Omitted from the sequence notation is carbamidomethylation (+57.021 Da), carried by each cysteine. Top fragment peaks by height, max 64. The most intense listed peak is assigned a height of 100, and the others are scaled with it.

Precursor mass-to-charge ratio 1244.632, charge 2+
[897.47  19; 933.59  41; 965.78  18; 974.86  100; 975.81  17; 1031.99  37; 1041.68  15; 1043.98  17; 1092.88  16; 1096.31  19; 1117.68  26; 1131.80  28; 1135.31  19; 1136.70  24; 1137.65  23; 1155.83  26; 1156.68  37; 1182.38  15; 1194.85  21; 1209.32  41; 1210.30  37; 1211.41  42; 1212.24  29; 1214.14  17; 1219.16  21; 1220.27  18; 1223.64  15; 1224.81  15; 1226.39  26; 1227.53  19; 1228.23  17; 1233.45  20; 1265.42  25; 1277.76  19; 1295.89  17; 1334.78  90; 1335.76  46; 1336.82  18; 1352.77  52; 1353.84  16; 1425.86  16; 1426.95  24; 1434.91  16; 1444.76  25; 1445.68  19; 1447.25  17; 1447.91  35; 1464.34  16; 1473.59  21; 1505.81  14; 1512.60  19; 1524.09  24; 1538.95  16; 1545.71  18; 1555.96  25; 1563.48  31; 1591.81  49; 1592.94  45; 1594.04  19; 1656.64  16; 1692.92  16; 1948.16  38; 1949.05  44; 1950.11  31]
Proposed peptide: ILAENPGTTGSLGCAISEAVETAVK [90%]
Calculated mass: 2487.2527 Da | Cleavages seen: 11 of 24 | Measured neutral mass: 2487.249 Da | Residues whose order the peaks leave open: P6-T8, G10-S11, A15-I16, S17-K25
Assignments: 974.86 y(20)++, 1334.78 y(13)+, 1591.81 y(16)+, 1335.76 y(13)+ iso1, 1592.94 y(16)+ iso1, 1949.05 y(20)+ iso1, 933.59 y(9)+, 1948.16 y(20)+, 1031.99 y(21)++, 1447.91 y(14)+, 1131.80 y(23)++, 1117.68 y(11)+, 1555.96 b(16)+, 1136.70 b(12)-H2O+, 1194.85 b(13)-NH3+, 1096.31 y(22)++, 897.47 b(9)+, 1277.76 y(12)+, 1538.95 b(16)-NH3+, 1425.86 b(15)-NH3+, 1692.92 y(17)+, 1041.68 b(11)+

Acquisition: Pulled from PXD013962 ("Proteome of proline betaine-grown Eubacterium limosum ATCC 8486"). Material from Eubacterium limosum was analysed. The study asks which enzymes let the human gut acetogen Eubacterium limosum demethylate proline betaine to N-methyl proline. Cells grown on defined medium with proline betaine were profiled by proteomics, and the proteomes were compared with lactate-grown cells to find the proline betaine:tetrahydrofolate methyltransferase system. The sample: strain: ATCC 8486; material: cells; medium: defined medium with 50 mM proline betaine; treatment: growth substrate proline betaine. The proteins underwent trypsin digestion. Analysis was carried out on Orbitrap Fusion. Fragment m/z values are accurate only to about 0.5.